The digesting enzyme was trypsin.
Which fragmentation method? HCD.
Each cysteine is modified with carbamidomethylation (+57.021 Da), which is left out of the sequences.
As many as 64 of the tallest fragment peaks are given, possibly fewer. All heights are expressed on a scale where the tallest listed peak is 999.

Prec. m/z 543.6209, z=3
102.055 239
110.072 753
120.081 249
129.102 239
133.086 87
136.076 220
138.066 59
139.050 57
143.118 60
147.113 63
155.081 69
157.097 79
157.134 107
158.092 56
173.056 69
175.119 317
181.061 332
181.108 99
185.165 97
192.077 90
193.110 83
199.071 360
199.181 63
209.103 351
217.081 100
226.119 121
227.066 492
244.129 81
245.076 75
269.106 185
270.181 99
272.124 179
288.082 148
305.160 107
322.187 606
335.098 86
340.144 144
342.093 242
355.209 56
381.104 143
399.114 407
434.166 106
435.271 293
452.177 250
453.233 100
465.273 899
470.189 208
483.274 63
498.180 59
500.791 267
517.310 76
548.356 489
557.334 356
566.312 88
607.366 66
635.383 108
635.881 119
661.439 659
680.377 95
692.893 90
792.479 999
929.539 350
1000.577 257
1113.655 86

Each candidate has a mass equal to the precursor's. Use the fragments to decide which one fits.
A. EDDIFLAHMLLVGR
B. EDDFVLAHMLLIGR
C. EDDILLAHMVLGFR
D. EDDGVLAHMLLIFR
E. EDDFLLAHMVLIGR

D

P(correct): 99%
Annotation: 102.055 [a1], 110.072 [immonium H], 120.081 [immonium F], 129.102 [GV-CO internal], 157.097 [GV internal], 158.092 [y1-NH3], 173.056 [DG internal], 175.119 [y1], 181.108 [AH-CO internal], 209.103 [AH internal], 217.081 [a2], 227.066 [b2-H2O], 245.076 [b2], 269.106 [HM internal], 270.181 [GVL internal], 272.124 [DGV internal], 288.082 [DDG internal], 305.160 [y2-NH3], 322.187 [y2], 340.144 [AHM internal], 342.093 [b3-H2O], 399.114 [b4-H2O], 435.271 [y3], 465.273 [y7++], 498.180 [b5-H2O], 500.791 [y8++], 548.356 [y4], 557.334 [y9++], 635.383 [y11++], 635.881 [y11++ M+1], 661.439 [y5], 692.893 [y12++], 792.479 [y6], 929.539 [y7], 1000.577 [y8], 1113.655 [y9]